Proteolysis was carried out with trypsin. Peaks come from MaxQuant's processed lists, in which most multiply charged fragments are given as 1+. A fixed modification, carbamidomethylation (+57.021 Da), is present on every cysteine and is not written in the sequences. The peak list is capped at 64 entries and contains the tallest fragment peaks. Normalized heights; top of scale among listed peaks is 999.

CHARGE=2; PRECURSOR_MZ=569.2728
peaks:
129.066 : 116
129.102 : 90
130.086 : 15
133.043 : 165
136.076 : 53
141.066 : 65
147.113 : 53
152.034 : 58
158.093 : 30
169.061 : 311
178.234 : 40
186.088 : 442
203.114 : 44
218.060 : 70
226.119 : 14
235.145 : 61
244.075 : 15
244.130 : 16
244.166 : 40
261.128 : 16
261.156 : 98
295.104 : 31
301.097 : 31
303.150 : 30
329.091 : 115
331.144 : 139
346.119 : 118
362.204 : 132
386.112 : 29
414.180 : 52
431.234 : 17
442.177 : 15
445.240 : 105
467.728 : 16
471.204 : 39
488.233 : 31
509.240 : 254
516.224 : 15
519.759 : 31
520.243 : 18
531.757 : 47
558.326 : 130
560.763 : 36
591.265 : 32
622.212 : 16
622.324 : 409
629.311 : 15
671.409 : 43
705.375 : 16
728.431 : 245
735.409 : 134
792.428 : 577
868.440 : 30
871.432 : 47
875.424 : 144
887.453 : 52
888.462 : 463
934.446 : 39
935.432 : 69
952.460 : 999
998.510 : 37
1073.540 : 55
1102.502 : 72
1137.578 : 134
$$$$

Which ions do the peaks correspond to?
  147.113 y1
  261.156 y2
  362.204 y3
  509.240 y4
  622.324 y5
  735.409 y6
  792.428 y7
  952.460 y8
  186.088 b2
  346.119 b3
  516.224 b5
  629.311 b6
  129.102 y1-H2O
  130.086 y1-NH3
  244.130 y2-NH3
  445.240 y4-CH4SO
  558.326 y5-CH4SO
  303.150 y5-NH3²⁺
  671.409 y6-CH4SO
  728.431 y7-CH4SO
  888.462 y8-CH4SO
  934.446 y8-H2O
  935.432 y8-NH3
  467.728 y8-H2O²⁺
  531.757 y9-H2O²⁺
  169.061 b2-NH3
  329.091 b3-NH3
  386.112 b4-NH3
  158.093 a2
  488.233 a5
  560.763 prec-NH3²⁺
  218.060 internal CG
  261.128 internal LM(+15.99)
  331.144 internal CGL
  431.234 internal GLLM(+15.99)
  133.043 imm C(cam)

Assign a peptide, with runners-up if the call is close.
#1 GQCGLLM(+15.99)TNK (prob. 0.99)

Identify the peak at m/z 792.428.
The ion y7 gives the peak at m/z 792.428; it corresponds to the last 7 residues (GLLMTNK), charge 1+.

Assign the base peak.
The peak at m/z 952.460 comes from y8, that is, the last 8 residues (CGLLMTNK), charge 1+.

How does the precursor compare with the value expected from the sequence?
Error in ppm: -0.7 (calculated m/z 569.2732).

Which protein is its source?
Ribosome assembly factor mrt4 (LOC118277504, A0A2H1W034, Spodoptera frugiperda), residues 98 to 107 (other genes whose proteins hold it: 1).